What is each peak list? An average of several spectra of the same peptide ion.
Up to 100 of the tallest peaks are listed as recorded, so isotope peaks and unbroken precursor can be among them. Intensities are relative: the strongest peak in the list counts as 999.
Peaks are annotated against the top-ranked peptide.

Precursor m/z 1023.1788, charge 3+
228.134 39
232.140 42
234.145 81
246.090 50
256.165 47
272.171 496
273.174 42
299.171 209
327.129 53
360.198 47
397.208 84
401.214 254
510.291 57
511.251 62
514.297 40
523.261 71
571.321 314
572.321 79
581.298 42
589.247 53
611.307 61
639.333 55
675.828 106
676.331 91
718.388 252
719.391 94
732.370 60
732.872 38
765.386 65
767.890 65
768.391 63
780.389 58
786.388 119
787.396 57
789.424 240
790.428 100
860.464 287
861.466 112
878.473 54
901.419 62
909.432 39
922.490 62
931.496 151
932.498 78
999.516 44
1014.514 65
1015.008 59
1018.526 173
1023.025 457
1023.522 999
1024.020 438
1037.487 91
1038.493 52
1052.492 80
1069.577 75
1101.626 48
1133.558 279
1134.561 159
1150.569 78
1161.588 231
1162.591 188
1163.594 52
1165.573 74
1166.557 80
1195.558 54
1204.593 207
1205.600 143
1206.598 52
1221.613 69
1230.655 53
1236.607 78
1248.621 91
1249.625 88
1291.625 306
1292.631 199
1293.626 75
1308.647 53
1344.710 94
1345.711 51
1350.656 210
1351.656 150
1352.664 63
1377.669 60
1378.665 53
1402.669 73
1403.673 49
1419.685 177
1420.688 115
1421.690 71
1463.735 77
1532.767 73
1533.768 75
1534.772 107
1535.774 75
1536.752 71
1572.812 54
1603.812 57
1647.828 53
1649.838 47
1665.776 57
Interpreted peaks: y2 = 272.17, y3 = 401.21, y4 = 514.30, y5 = 571.32, y6 = 718.39, y7 = 789.42, y8 = 860.46, y9 = 931.50, y10 = 1018.53, y11 = 1133.56, y12 = 1204.59, y13 = 1291.63, y15 = 1533.77, b3 = 299.17, b5 = 511.25, b8 = 780.39, b9 = 909.43, b10 = 1037.49, b11 = 1150.57, b12 = 1221.61, b13 = 1350.66, b14 = 1463.74, b15 = 1534.77, y14-H2O = 1402.67, int(IN) = 228.13, int(NPD) = 327.13, int(GIEP) = 397.21, y2 isotope = 273.17, y5 isotope = 572.32, y6 isotope = 719.39, y7 isotope = 790.43, y8 isotope = 861.47, y9 isotope = 932.50, b10 isotope = 1038.49, y11 isotope = 1134.56, y12 isotope = 1205.60, y12 2nd isotope = 1206.60, y13 isotope = 1292.63, y13 2nd isotope = 1293.63, b13 isotope = 1351.66, b13 2nd isotope = 1352.66, y14-H2O isotope = 1403.67, b15 isotope = 1535.77, b15 2nd isotope = 1536.75
Peptide: AINPDPTAEQLAEIAIQ(+0.98)SADSAAAFGIEPR
How sure: 0.99
Also possible: none close
PTMs: deamidation on Q17; Elemental formula: C133H211N35O48; Calculated monoisotopic mass: 3066.5146 Da; Order not fixed by the main ion series: A1-N3, P4-D5, P6-A8, I16-Q17, P29-R30

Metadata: Sample: Escherichia coli. Ion dissociation was performed by HCD.